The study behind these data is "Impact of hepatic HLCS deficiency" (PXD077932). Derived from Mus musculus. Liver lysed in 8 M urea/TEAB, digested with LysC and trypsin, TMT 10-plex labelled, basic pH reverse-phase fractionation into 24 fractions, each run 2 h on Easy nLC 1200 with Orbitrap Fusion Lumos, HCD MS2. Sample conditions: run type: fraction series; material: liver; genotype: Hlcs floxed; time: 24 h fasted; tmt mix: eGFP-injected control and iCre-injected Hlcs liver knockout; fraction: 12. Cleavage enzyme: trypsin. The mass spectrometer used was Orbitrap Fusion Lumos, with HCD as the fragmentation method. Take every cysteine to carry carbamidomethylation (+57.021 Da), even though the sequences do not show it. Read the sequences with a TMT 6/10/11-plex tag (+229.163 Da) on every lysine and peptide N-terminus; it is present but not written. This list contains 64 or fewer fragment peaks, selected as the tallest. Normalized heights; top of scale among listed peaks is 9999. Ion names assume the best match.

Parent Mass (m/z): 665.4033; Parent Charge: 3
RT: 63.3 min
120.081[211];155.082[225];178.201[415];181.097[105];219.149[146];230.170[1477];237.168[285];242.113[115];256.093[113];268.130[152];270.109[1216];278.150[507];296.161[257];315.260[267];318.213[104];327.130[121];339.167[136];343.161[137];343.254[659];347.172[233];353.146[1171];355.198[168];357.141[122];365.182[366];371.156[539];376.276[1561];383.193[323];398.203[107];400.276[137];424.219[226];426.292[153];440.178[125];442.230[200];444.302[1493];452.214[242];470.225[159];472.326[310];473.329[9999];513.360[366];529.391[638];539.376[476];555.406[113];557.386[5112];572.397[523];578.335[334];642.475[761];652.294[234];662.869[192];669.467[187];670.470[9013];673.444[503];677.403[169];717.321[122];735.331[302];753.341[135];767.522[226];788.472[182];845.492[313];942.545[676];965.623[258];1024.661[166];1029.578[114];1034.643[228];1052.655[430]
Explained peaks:
mz,ion
376.276,y1
473.329,y2
237.168,y2++
572.397,y3
673.444,y4
788.472,y5
845.492,y6
942.545,y7
1029.578,y8
662.869,y11++
343.254,b1
444.302,b2
557.386,b3
670.470,b4
767.522,b5
965.623,b7
1052.655,b8
426.292,b2-H2O
539.376,b3-H2O
1034.643,b8-H2O
315.260,a1
529.391,a3
642.475,a4
1024.661,a8
155.082,internal PG
242.113,internal SPG
270.109,internal PGD
278.150,internal PPT-H2O
296.161,internal PPT
343.161,internal TSPG
357.141,internal SPGD
371.156,internal PGDT
383.193,internal PPTS
470.225,internal PGDTV
230.170,intact tag
Top hit: LTLLPPTSPGDTVPK
Confidence: 99%
Modified residues: only the fixed ones; Chemical formula: C86[13C]8H158N18[15N]2O26; Precursor mass error: +0.8 ppm; Bonds covered: 13 of 14; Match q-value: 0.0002; Measured neutral mass: 1993.188 Da